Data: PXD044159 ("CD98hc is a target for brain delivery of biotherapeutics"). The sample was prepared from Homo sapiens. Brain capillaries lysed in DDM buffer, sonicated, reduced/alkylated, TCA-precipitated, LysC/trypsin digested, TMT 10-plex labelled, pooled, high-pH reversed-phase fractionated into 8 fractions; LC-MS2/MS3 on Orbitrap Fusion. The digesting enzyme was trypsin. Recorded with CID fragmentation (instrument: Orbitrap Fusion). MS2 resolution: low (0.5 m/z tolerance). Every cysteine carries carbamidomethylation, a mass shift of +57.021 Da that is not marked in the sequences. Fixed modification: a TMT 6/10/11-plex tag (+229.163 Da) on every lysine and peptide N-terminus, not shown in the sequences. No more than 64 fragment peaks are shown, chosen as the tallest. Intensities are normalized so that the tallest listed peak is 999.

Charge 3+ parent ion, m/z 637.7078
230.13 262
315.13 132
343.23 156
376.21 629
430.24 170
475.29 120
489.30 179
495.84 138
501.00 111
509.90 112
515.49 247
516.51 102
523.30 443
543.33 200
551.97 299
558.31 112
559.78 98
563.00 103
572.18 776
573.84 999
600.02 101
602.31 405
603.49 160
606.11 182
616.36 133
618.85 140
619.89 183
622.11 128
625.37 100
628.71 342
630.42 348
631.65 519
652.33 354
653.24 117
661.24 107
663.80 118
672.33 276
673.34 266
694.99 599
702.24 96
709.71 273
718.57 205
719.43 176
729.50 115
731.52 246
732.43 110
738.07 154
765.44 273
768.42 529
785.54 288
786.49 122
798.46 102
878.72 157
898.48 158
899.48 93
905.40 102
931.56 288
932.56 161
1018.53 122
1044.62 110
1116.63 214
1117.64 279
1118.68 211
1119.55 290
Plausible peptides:
1. RDFLSGIQIEFK (prob. 99%)
Formula: C83[13C]8H145N19[15N]2O23; Error: -0.8 ppm; Explained intensity: 35%; Order not fixed by the main ion series: R1-G6
Peak assignments:
376.21	y1
509.90	b7^2+
523.30	y2
573.84	b8^2+
630.42	b9^2+
631.65	precursor-H2O^3+
652.33	y3
653.24	y3 isotope
694.99	b10^2+
765.44	y4
768.42	b11^2+
905.40	b6
1018.53	b7